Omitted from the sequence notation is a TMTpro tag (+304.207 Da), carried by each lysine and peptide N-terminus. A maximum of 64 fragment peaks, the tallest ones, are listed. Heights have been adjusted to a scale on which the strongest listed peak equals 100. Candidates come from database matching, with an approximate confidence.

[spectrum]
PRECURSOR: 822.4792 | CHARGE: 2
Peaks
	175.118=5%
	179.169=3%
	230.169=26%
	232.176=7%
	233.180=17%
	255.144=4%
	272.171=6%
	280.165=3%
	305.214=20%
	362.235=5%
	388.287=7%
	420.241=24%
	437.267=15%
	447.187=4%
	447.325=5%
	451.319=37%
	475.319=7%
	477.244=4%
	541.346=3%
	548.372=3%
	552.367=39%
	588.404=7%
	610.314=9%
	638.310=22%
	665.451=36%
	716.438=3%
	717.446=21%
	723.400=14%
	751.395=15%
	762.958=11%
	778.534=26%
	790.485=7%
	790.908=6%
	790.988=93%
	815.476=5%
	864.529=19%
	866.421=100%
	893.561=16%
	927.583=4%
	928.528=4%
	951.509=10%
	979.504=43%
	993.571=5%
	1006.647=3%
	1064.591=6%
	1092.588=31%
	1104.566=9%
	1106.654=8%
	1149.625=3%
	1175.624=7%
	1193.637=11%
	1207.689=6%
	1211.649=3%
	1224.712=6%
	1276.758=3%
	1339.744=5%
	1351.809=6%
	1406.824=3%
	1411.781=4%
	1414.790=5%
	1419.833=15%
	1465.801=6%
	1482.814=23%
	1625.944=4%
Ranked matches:
  DW(diox)IDILTK (confidence 0.90)
Formula: C63[13C]14H124N12[15N]4O22
Monoisotopic mass: 1642.9427 Da
Precursor mass error: +0.7 ppm
Intensity explained: 55%
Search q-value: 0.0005
Source protein: Ras GTPase-activating protein 3 (Rasa3, Q60790)
Observed mass: 1642.944 Da
Order not fixed by the main ion series: none
Fragment matches: whole tag 305.214, b1 420.241, int(W(diox)ID) 447.187, y1 451.319, y2 552.367, a2 610.314, b2 638.310, y3 665.451, a3 723.400, b3 751.395, y4 778.534, b4 866.421, y5 893.561, a5 951.509, b5 979.504, y6 1006.647, a6 1064.591, b6 1092.588, b7-H2O 1175.624, b7 1193.637, y7-NH3 1207.689, y7 1224.712

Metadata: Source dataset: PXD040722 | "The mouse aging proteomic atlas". Organism of origin: Mus musculus. The sample: strain: C57BL/6J; genotype: wild type; mixed in run: ages 6, 15, 24 and 30 months. Protease for the digest: trypsin. The mass spectrometer was Orbitrap Fusion Lumos.